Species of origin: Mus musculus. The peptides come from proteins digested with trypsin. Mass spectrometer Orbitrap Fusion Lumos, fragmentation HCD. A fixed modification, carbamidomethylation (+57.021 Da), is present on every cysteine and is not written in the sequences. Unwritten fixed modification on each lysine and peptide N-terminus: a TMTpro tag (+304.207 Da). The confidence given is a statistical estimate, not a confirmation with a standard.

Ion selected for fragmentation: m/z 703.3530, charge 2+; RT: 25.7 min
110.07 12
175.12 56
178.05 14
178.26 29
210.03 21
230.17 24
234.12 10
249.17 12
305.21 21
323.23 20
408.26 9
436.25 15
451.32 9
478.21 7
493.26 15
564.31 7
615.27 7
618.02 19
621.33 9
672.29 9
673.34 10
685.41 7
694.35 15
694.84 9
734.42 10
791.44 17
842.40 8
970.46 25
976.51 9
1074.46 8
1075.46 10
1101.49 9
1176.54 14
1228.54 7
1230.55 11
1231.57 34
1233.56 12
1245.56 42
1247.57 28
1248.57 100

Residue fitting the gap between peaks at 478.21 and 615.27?
The match is histidine (H): gap 137.06, residue mass 137.06.

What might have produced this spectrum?
* MGAGLGHGMDR (99%)

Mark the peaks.
y1 +R 175.12
y4 +GMD 478.21
y5 +H 615.27
y6 +G 672.29
y8 +GL 842.40
y10 +GA 970.46
b1 +M 436.25
b3 +GA 564.31
b4 +G 621.33
b5 +L 734.42
b6 +G 791.44
b8²⁺ +HG 493.26
a1 408.26
p-H2O²⁺ 694.35
p-NH3²⁺ 694.84
immonium H 110.07
whole tag 305.21

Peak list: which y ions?
y1, y4, y5, y6, y8 and y10.

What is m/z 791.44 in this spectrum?
What appears at m/z 791.44 is b6, namely the first 6 residues (MGAGLG), charge 1+.

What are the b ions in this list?
b1, b3, b4, b5, b6 and b8.

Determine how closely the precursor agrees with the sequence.
By calculation the m/z is 703.3536, which means an error of -0.9 ppm.